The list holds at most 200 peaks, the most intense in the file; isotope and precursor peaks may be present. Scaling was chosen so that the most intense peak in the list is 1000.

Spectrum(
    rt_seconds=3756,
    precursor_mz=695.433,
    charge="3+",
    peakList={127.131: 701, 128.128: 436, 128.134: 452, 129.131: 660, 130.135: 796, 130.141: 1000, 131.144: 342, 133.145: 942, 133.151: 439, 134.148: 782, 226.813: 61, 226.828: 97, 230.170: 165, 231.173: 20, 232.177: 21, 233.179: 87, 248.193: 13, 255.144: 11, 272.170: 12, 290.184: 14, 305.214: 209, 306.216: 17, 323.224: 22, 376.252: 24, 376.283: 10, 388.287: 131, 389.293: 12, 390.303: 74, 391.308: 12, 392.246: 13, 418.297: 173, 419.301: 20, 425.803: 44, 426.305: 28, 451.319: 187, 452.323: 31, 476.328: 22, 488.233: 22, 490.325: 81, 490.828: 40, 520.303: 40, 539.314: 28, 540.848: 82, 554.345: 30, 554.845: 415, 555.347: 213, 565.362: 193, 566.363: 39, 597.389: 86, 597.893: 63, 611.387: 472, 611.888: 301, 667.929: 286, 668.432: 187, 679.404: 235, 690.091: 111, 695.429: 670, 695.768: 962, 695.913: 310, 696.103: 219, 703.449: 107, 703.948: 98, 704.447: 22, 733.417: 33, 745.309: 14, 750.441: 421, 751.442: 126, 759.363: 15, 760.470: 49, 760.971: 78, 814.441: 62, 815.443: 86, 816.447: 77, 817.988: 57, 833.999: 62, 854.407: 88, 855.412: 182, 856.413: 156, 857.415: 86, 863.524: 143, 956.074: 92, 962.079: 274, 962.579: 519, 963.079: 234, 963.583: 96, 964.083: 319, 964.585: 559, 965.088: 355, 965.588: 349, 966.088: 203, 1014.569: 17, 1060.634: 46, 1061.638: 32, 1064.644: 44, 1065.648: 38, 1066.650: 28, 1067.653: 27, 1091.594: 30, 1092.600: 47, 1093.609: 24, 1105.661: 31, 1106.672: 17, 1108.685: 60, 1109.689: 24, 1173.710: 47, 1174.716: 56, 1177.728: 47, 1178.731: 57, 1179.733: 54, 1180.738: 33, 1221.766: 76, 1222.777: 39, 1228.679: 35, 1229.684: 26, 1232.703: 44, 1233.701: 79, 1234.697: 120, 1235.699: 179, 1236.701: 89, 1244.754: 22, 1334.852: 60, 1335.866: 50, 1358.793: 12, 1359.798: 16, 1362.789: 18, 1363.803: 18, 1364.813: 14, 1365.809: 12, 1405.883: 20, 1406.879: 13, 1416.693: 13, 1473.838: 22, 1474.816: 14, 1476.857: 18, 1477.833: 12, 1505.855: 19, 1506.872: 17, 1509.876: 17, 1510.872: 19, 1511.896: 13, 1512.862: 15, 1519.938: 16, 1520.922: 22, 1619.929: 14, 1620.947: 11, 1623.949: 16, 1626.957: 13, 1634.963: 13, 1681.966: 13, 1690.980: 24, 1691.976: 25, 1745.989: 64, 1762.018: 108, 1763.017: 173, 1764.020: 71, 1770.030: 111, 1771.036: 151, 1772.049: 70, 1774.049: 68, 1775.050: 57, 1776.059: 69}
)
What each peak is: 451.319 -> y1 +K[TMTpro], 565.362 -> y2 +N, 679.404 -> y3 +N, 750.441 -> y4 +A, 863.524 -> y5 +I, 1105.661 -> y7 +EL, 1234.697 -> y8 +E, 833.999 -> y9++ +K[TMTpro], 418.297 -> b1 +[TMTpro]-I, 425.803 -> b2++ +K[TMTpro], 490.325 -> b3++ +E, 1108.685 -> b4 +E, 554.845 -> b4++, 1221.766 -> b5 +L, 611.387 -> b5++, 1334.852 -> b6 +I, 667.929 -> b6++, 1405.883 -> b7 +A, 703.449 -> b7++, 1519.938 -> b8 +N, 760.470 -> b8++, 733.417 -> y4-NH3, 390.303 -> a1, 695.429 -> parent+++, 305.214 -> cleaved tag, 127.131 -> reporter ion, 128.128 -> reporter ion, 128.134 -> reporter ion, 129.131 -> reporter ion, 130.135 -> reporter ion, 130.141 -> reporter ion, 131.144 -> reporter ion, 133.145 -> reporter ion, 133.151 -> reporter ion, 134.148 -> reporter ion, 306.216 -> cleaved tag iso1, 391.308 -> a1 iso1, 419.301 -> b1 iso1, 426.305 -> b2++ iso1, 452.323 -> y1 iso1, 490.828 -> b3++ iso1, 555.347 -> b4++ iso1, 566.363 -> y2 iso1, 611.888 -> b5++ iso1, 668.432 -> b6++ iso1, 695.768 -> parent+++ iso1, 696.103 -> parent+++ iso2, 703.948 -> b7++ iso1, 704.447 -> b7++ iso2, 751.442 -> y4 iso1, 760.971 -> b8++ iso1, 1106.672 -> y7 iso1, 1109.689 -> b4 iso1, 1222.777 -> b5 iso1, 1235.699 -> y8 iso1, 1236.701 -> y8 iso2, 1335.866 -> b6 iso1, 1406.879 -> b7 iso1
Top candidate: [TMTpro]-IK[TMTpro]EELIANNK[TMTpro]
Conf.: firm, 99%
Modified residues: a TMTpro tag on the N-terminus, a TMTpro tag on K2 and a TMTpro tag on K10
Molecular formula: C75[13C]21H165N17[15N]6O26
Calculated monoisotopic mass: 2083.2823 Da
Intensity explained: 64%
Organism: Bdellovibrio bacteriovorus
Order taken from the database: none

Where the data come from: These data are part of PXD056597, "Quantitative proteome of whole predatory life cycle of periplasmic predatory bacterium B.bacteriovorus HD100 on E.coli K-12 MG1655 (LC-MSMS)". The sample comes from Bdellovibrio bacteriovorus HD100. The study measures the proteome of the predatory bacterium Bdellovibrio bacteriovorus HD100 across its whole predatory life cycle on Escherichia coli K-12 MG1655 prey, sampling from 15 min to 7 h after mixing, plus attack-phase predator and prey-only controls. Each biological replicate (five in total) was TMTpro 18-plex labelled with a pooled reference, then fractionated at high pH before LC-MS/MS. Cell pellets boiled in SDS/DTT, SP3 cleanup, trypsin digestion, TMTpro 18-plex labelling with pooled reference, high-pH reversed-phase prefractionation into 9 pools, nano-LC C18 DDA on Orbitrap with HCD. Sample conditions: strain: HD100 and K-12 MG1655; material: cell pellet; genotype: wild type; medium: Ca/HEPES buffer. Digestion of the proteins employed trypsin. Tandem mass spectra were obtained on Orbitrap Fusion Lumos.